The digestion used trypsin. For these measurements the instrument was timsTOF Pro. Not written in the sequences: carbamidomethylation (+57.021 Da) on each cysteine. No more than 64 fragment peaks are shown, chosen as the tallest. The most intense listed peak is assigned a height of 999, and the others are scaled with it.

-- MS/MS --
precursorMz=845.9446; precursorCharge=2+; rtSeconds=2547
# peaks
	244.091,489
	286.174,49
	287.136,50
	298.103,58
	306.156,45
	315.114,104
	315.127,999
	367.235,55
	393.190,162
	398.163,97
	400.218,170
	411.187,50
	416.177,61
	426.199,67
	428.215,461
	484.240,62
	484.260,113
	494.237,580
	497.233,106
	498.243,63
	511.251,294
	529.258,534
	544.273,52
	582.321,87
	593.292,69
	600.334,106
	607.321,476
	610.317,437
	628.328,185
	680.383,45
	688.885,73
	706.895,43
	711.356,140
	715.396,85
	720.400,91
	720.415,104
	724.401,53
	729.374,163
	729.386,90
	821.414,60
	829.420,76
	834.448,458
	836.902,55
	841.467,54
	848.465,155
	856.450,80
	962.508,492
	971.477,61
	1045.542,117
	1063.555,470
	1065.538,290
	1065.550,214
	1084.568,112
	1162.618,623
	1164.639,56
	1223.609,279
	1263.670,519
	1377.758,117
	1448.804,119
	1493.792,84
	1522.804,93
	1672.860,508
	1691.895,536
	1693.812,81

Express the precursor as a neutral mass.
Subtract 1.00728 from the m/z and multiply the result by 2: 1689.875 Da.

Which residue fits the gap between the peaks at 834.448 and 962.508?
Here the gap is 128.060, a match for glutamine (Q) with its residue mass of 128.059.

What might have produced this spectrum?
{"DQALTVTQNILTSMR": "99%"}

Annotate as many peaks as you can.
244.091 is b2+; 286.174 is ALT internal; 287.136 is a3+; 298.103 is b3-NH3+; 306.156 is y2+; 315.127 is b3+; 393.190 is y3+; 400.218 is a4+; 411.187 is b4-NH3+; 428.215 is b4+; 494.237 is y4+; 511.251 is b5-H2O+; 529.258 is b5+; 600.334 is a6+; 607.321 is y5+; 610.317 is b6-H2O+; 628.328 is b6+; 688.885 is y12++; 711.356 is b7-H2O+; 715.396 is y13-H2O++; 720.400 is y6+; 724.401 is y13++; 729.374 is b7+; 834.448 is y7+; 962.508 is y8+; 971.477 is b9+; 1045.542 is y9-H2O+; 1063.555 is y9+; 1084.568 is b10+; 1162.618 is y10+; 1263.670 is y11+

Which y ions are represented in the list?
y2, y3, y4, y5, y6, y7, y8, y9, y10, y11, y12 and y13.

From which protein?
Inositol ABC transporter, periplasmic inositol-binding protein IbpA (ibpA, A0A0H3C834), residues 206 to 220.

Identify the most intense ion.
You are looking at b3+ at m/z 315.127, which corresponds to the first 3 residues (DQA), charge 1+.